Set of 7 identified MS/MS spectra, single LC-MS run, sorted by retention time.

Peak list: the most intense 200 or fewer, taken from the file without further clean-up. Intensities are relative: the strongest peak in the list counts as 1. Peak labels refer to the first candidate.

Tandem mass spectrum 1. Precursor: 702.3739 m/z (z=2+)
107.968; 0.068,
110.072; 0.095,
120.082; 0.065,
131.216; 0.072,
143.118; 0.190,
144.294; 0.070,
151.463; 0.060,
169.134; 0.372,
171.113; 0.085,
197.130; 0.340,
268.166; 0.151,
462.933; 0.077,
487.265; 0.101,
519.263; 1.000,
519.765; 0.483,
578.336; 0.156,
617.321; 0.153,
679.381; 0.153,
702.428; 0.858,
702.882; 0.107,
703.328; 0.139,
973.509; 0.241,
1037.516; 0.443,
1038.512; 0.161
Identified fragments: 679.381: y7+, 1037.516: y10+ +PNM[Oxidation], 519.263: y10++, 617.321: y12++ +PV, 171.113: b2+ +AV, 268.166: b3+ +P, 578.336: b6+ +VPN, 487.265: y10-CH4SO++, 143.118: a2+, 169.134: int VP-CO, 197.130: int VP, 519.765: y10++ 13C, 1038.512: y10+ 13C
Candidate sequences:
#1 AVPVPNM[Oxidation]TPSGVGR[Label:13C(6)] (0.85)
Elemental formula: C53[13C]6H100N18O19S; Calculated monoisotopic mass: 1402.7334 Da; Observed mass: 1402.733 Da; Residues the ladder does not order: A1-V2, P5-N6, T8-R14

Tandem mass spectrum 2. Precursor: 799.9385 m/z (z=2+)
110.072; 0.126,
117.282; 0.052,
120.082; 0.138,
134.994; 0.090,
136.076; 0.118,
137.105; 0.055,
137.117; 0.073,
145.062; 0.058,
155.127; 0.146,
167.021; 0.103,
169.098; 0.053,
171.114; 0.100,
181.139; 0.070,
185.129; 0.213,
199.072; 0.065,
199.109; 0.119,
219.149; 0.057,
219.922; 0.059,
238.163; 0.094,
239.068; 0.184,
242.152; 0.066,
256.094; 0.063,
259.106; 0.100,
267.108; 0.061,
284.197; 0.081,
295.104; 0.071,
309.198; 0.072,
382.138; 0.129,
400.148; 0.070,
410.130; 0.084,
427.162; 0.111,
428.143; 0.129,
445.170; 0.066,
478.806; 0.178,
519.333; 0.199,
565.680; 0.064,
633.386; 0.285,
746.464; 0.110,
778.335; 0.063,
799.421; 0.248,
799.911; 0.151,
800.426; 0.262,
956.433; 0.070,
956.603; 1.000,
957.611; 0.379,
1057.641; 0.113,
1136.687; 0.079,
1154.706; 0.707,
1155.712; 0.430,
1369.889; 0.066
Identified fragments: 181.139: y1+ +R[Label:13C(6)], 238.163: y2+ +G, 309.198: y3+ +A, 519.333: y5+ +PL, 633.386: y6+ +N, 746.464: y7+ +I, 956.603: y9+ +PL, 478.806: y9++, 1057.641: y10+ +T, 1154.706: y11+ +P, 445.170: b5+, 1136.687: y11-H2O+, 256.094: b3-H2O+, 427.162: b5-H2O+, 428.143: b5-NH3+, 145.062: int GS, 171.114: int PT-CO, 185.129: int LA, 199.109: int PT, 242.152: int LAG, 259.106: int SGN, 957.611: y9+ 13C, 1155.712: y11+ 13C
Candidate sequences:
#1 EGSGNPTPLINPLAGR[Label:13C(6)] (0.99)
Elemental formula: C62[13C]6H113N21O23; Calculated monoisotopic mass: 1597.8519 Da; Observed mass: 1597.862 Da; Residues the ladder does not order: E1-N5, P8-L9, P12-L13

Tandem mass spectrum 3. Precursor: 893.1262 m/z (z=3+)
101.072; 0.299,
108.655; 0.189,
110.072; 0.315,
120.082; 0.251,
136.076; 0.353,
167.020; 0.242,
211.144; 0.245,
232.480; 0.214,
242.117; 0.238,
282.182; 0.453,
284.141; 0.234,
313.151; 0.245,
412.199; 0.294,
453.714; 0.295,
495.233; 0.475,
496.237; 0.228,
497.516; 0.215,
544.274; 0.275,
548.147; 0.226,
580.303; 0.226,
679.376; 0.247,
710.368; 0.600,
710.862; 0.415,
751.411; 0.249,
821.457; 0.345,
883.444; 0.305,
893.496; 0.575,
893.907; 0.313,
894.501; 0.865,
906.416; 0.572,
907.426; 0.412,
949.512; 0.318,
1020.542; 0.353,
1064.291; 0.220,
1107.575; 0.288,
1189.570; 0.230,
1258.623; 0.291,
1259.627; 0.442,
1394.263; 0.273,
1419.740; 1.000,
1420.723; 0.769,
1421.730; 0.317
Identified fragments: 679.376: y5+, 821.457: y7+ +AA, 949.512: y8+ +Q, 1020.542: y9+ +A, 1107.575: y10+ +S, 1419.740: y14+, 710.368: y14++, 495.233: b6+, 906.416: b9+ +PWQ, 453.714: b9++, 1258.623: b13+, 211.144: int PL, 282.182: int PLA, 313.151: int APSG, 412.199: int PWQ, 101.072: imm(Q), 110.072: imm(H), 496.237: b6+ 13C, 907.426: b9+ 13C, 1259.627: b13+ 13C
Candidate sequences:
#1 AHSGAAPWQPLAAPSGASAQAAEQLQR[Label:13C(6)] (0.90)
Elemental formula: C109[13C]6H179N37O37; Calculated monoisotopic mass: 2676.3464 Da; Observed mass: 2676.357 Da; Residues the ladder does not order: A1-A6, P7-Q9, P10-A13, P14-A17, E23-R27

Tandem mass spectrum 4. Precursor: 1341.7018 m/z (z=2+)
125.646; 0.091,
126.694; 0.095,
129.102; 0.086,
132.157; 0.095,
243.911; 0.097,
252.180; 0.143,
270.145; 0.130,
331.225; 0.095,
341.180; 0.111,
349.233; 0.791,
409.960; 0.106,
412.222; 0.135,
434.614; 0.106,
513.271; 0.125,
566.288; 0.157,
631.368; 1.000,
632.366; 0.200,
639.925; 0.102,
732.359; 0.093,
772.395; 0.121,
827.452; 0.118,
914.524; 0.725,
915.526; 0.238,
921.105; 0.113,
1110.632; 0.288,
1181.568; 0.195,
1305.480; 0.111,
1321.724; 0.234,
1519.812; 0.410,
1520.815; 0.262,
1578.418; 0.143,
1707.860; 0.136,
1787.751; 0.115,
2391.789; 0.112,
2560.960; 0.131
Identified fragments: 252.180: y2+ +PK[Label:13C(6)15N(2)], 349.233: y3+ +P, 631.368: y6+ +PAN, 914.524: y9+ +PSV, 1110.632: y11+ +PV, 1321.724: y13+ +PN, 1519.812: y15+ +PT, 732.359: b7+, 331.225: y3-H2O+, 270.145: int PAT, 341.180: int PATA, 412.222: int PATAA, 513.271: int PATAAT, 632.366: y6+ 13C, 915.526: y9+ 13C, 1520.815: y15+ 13C
Candidate sequences:
#1 YDIPATAATATSPTPNPVPSVPANPPK[Label:13C(6)15N(2)] (0.90)
Elemental formula: C114[13C]6H188N28[15N]2O39; Calculated monoisotopic mass: 2681.3792 Da; Observed mass: 2681.389 Da; Residues the ladder does not order: Y1-A7, A8-S12, P13-T14, P15-N16, P17-V18, P19-V21, P22-N24, P26-K27

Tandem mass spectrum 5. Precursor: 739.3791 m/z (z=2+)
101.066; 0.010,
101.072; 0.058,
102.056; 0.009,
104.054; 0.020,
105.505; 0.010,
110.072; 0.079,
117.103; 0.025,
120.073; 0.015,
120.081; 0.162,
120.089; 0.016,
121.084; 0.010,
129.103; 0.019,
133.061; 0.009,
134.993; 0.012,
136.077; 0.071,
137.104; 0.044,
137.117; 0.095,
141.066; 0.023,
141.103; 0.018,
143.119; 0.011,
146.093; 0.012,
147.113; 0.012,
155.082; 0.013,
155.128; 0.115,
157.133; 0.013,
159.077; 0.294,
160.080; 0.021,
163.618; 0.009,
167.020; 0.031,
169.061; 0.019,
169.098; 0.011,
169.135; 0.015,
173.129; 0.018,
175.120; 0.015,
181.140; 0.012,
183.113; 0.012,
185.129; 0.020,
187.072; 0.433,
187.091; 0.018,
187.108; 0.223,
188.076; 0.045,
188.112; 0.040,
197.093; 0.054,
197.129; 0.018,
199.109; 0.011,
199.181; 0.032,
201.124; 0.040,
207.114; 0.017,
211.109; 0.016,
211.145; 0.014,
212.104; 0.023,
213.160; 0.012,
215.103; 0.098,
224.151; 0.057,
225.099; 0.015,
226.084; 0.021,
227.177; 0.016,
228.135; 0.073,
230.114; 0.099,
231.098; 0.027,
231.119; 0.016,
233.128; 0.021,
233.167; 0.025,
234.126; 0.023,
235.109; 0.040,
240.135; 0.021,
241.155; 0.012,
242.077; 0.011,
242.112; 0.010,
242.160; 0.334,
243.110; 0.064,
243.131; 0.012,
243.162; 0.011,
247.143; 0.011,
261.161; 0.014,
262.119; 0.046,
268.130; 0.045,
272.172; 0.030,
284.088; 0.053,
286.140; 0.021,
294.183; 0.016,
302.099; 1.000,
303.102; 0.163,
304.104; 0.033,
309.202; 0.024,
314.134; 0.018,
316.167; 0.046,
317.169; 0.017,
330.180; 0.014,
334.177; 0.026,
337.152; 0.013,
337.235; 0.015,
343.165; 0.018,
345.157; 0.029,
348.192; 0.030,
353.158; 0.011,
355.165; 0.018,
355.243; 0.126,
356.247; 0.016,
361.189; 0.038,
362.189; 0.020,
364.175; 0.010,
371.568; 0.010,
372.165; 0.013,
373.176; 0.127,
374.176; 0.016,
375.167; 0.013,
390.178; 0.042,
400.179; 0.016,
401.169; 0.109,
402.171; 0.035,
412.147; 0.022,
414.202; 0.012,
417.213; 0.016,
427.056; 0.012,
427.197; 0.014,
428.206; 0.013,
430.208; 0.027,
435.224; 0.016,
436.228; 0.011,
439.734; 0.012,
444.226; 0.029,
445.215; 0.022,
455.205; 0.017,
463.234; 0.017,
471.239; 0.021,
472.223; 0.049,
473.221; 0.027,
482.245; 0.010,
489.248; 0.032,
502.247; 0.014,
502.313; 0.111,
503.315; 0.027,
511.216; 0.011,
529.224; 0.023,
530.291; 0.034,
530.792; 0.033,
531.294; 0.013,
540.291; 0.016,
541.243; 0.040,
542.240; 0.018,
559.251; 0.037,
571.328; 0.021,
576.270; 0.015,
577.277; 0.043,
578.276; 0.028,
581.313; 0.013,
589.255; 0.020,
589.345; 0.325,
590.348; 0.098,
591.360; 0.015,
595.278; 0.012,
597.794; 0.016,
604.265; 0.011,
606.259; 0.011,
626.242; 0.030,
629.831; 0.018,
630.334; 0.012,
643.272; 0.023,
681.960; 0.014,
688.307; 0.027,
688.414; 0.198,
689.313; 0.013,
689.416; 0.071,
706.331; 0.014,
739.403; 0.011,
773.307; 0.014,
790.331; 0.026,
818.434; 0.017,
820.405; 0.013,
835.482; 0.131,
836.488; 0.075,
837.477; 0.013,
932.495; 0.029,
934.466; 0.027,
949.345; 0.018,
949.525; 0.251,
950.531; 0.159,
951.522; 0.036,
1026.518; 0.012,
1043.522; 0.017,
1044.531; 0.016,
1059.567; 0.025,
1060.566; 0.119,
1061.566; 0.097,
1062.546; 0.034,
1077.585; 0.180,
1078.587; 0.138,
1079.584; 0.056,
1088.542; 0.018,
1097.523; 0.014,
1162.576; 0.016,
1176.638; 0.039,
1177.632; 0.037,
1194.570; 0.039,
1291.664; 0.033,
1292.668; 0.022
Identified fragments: 155.128: y1+ +K[Label:13C(6)15N(2)], 242.160: y2+ +S, 355.243: y3+ +I, 502.313: y4+ +F, 589.345: y5+ +S, 688.414: y6+ +V, 835.482: y7+ +F, 949.525: y8+ +N, 1077.585: y9+ +Q, 187.072: b2+ +DA, 302.099: b3+ +D, 401.169: b4+ +V, 529.224: b5+ +Q, 643.272: b6+ +N, 137.117: y1-H2O+, 224.151: y2-H2O+, 337.235: y3-H2O+, 932.495: y8-NH3+, 1059.567: y9-H2O+, 1060.566: y9-NH3+, 530.291: y9-H2O++, 169.061: b2-H2O+, 284.088: b3-H2O+, 511.216: b5-H2O+, 626.242: b6-NH3+, 773.307: b7-NH3+, 159.077: a2+, 373.176: a4+, 169.098: int VS-H2O, 173.129: int IS-CO, 183.113: int IS-H2O, 187.108: int VS, 201.124: int IS, 207.114: int SF-CO, 215.103: int DV, 228.135: int VQ, 233.167: int FI-CO, 234.126: int NF-CO, 235.109: int SF, 243.110: int QN, 247.143: int FV, 261.161: int FI, 262.119: int NF, 286.140: int ADV, 316.167: int FVS-H2O, 330.180: int SFI-H2O, 334.177: int FVS, 343.165: int DVQ, 348.192: int SFI, 361.189: int NFV, 390.178: int QNF, 414.202: int ADVQ, 435.224: int SFIS, 489.248: int VQNF, 101.072: imm(Q), 120.081: imm(F), 121.084: imm(F) 13C, 160.080: a2+ 13C, 188.076: b2+ 13C, 188.112: int VS 13C, 243.162: y2+ 13C, 303.102: b3+ 13C, 304.104: b3+ 13C2, 317.169: int FVS-H2O 13C, 356.247: y3+ 13C, 362.189: int NFV 13C, 374.176: a4+ 13C, 402.171: b4+ 13C, 503.315: y4+ 13C, 530.792: y9-H2O++ 13C, 531.294: y9-H2O++ 13C2, 590.348: y5+ 13C, 689.416: y6+ 13C, 836.488: y7+ 13C, 950.531: y8+ 13C, 1061.566: y9-NH3+ 13C, 1078.587: y9+ 13C, 1079.584: y9+ 13C2
Candidate sequences:
#1 DADVQNFVSFISK[Label:13C(6)15N(2)] (0.99)
Elemental formula: C60[13C]6H100N14[15N]2O22; Calculated monoisotopic mass: 1476.7340 Da; Observed mass: 1476.744 Da; Residues the ladder does not order: D1-A2

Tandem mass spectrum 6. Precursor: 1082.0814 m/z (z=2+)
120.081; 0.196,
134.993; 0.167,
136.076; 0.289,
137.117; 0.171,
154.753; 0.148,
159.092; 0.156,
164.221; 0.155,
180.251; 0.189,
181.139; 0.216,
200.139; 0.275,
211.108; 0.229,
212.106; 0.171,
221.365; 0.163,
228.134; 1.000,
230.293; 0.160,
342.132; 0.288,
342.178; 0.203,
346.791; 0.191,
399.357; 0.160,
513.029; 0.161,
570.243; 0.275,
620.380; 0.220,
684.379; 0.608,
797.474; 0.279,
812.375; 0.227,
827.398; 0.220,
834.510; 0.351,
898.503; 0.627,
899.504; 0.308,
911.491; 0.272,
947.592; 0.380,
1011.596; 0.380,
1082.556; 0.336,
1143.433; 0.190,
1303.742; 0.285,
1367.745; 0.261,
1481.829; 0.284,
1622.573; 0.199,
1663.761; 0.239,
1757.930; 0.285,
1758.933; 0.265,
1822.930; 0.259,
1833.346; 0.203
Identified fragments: 181.139: y1+ +R[Label:13C(6)], 684.379: y6+, 797.474: y7+ +I, 898.503: y8+ +T, 1011.596: y9+ +I, 911.491: y16++, 228.134: b2+ +NL, 342.178: b3+ +N, 620.380: y6-CH4SO+, 834.510: y8-CH4SO+, 947.592: y9-CH4SO+, 211.108: b2-NH3+, 200.139: a2+, 342.132: int PED, 570.243: int PEDID, 899.504: y8+ 13C
Candidate sequences:
#1 NLNPEDIDQLITISGM[Oxidation]VIR[Label:13C(6)] (0.90)
Elemental formula: C86[13C]6H157N25O32S; Calculated monoisotopic mass: 2162.1348 Da; Observed mass: 2162.148 Da; Residues the ladder does not order: N1-L2, P4-L10, S14-I18

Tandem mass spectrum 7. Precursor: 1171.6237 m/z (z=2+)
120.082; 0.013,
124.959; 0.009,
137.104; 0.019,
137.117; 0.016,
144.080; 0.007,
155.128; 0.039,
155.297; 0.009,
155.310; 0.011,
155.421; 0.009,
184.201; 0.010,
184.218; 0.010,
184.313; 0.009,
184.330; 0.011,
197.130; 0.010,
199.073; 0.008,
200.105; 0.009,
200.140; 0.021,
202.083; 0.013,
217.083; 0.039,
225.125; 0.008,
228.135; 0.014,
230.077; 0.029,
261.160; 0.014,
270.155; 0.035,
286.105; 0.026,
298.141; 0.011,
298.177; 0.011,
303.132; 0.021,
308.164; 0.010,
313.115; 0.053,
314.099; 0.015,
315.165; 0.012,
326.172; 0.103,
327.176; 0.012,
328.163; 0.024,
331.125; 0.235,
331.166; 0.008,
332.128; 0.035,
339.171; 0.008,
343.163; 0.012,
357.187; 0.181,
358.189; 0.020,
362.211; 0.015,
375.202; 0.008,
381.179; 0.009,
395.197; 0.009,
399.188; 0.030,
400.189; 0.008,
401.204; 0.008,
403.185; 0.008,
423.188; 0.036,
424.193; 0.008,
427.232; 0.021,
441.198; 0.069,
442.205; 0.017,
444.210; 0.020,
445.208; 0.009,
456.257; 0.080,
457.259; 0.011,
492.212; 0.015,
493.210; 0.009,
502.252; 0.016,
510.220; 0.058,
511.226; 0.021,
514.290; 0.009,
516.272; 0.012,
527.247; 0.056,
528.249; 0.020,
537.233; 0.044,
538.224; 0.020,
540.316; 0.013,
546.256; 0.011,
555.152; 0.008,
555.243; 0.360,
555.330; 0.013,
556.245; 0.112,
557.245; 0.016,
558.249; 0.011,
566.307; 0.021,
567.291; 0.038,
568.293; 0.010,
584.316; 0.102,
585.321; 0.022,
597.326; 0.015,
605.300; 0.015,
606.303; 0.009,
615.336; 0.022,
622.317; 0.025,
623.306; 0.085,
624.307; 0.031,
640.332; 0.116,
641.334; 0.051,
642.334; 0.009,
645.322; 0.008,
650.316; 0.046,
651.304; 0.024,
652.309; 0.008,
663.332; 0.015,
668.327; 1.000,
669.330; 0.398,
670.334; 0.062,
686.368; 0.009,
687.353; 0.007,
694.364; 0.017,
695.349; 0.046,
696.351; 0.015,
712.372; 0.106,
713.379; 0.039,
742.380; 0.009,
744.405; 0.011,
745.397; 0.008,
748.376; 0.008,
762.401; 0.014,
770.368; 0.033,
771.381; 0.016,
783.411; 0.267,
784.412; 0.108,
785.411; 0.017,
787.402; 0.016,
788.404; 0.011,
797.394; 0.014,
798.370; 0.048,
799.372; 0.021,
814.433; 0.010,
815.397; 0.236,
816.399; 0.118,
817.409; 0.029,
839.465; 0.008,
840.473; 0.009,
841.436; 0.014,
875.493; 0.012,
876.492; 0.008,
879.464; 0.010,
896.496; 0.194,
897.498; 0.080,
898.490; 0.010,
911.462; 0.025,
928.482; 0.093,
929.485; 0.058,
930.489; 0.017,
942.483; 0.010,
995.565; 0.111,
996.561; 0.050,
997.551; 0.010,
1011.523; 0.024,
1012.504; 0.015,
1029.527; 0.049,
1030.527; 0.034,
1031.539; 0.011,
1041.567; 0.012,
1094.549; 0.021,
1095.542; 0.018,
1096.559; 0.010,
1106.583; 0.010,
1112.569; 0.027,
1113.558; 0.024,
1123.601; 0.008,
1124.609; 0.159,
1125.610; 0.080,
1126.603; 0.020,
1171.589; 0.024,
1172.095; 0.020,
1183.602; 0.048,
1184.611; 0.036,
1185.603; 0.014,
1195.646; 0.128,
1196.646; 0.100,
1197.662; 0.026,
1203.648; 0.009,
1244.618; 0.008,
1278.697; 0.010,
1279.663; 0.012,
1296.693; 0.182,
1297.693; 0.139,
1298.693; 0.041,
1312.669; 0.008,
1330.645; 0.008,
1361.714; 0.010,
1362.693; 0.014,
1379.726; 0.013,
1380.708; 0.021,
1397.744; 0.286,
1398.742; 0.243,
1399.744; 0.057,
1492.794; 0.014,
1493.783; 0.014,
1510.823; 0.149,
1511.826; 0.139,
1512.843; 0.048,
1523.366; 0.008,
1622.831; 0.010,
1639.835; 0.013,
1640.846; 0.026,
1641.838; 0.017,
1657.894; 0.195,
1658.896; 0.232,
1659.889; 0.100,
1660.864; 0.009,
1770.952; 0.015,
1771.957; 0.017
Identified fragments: 155.128: y1+ +K[Label:13C(6)15N(2)], 270.155: y2+ +D, 357.187: y3+ +S, 456.257: y4+ +V, 584.316: y5+ +Q, 712.372: y6+ +Q, 783.411: y7+ +A, 896.496: y8+ +I, 995.565: y9+ +V, 1124.609: y10+ +E, 1195.646: y11+ +A, 1296.693: y12+ +T, 1397.744: y13+ +T, 1510.823: y14+ +L, 1657.894: y15+ +F, 137.117: y1-H2O+, 566.307: y5-H2O+, 567.291: y5-NH3+, 694.364: y6-H2O+, 695.349: y6-NH3+, 879.464: y8-NH3+, 1279.663: y12-NH3+, 640.332: y12-NH3++, 1379.726: y13-H2O+, 1380.708: y13-NH3+, 225.125: b2-NH3+, 326.172: b3-NH3+, 441.198: b4-NH3+, 555.243: b5-NH3+, 668.327: b6-NH3+, 815.397: b7-NH3+, 928.482: b8-NH3+, 1029.527: b9-NH3+, 199.073: int TD-H2O, 200.105: int AQ, 200.140: int NI-CO, 202.083: int DN-CO, 217.083: int TD, 228.135: int NI, 230.077: int DN, 261.160: int IF, 313.115: int TDN-H2O, 328.163: int AQQ, 331.125: int TDN, 343.163: int DNI, 362.211: int FLT, 375.202: int NIF, 401.204: int TAEV, 403.185: int TTAE, 427.232: int AQQV, 444.210: int ITDN, 120.082: imm(F), 327.176: b3-NH3+ 13C, 332.128: int TDN 13C, 358.189: y3+ 13C, 442.205: b4-NH3+ 13C, 445.208: int ITDN 13C, 457.259: y4+ 13C, 556.245: b5-NH3+ 13C, 557.245: b5-NH3+ 13C2, 558.249: b5-NH3+ 13C3, 568.293: y5-NH3+ 13C, 585.321: y5+ 13C, 669.330: b6-NH3+ 13C, 670.334: b6-NH3+ 13C2, 696.351: y6-NH3+ 13C, 713.379: y6+ 13C, 784.412: y7+ 13C, 785.411: y7+ 13C2, 816.399: b7-NH3+ 13C, 817.409: b7-NH3+ 13C2, 897.498: y8+ 13C, 929.485: b8-NH3+ 13C, 930.489: b8-NH3+ 13C2, 996.561: y9+ 13C, 1030.527: b9-NH3+ 13C, 1031.539: b9-NH3+ 13C2, 1125.610: y10+ 13C, 1196.646: y11+ 13C, 1297.693: y12+ 13C, 1298.693: y12+ 13C2, 1398.742: y13+ 13C, 1399.744: y13+ 13C2, 1511.826: y14+ 13C, 1658.896: y15+ 13C, 1659.889: y15+ 13C2
Candidate sequences:
#1 QITDNIFLTTAEVIAQQVSDK[Label:13C(6)15N(2)] (0.99)
Elemental formula: C96[13C]6H168N24[15N]2O36; Calculated monoisotopic mass: 2341.2257 Da; Observed mass: 2341.233 Da; Residues the ladder does not order: Q1-I6

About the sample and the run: Taxonomy: Homo sapiens. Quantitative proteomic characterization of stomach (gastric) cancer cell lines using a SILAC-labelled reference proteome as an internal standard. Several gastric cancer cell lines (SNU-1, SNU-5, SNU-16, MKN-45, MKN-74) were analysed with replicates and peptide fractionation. Gastric cancer cell lysates mixed with a heavy SILAC-labelled reference proteome, digested, peptides fractionated, and fractions analysed by LC-MS/MS on a Q Exactive. Enzyme: trypsin. The instrument in this experiment was Q Exactive; ions were fragmented by HCD.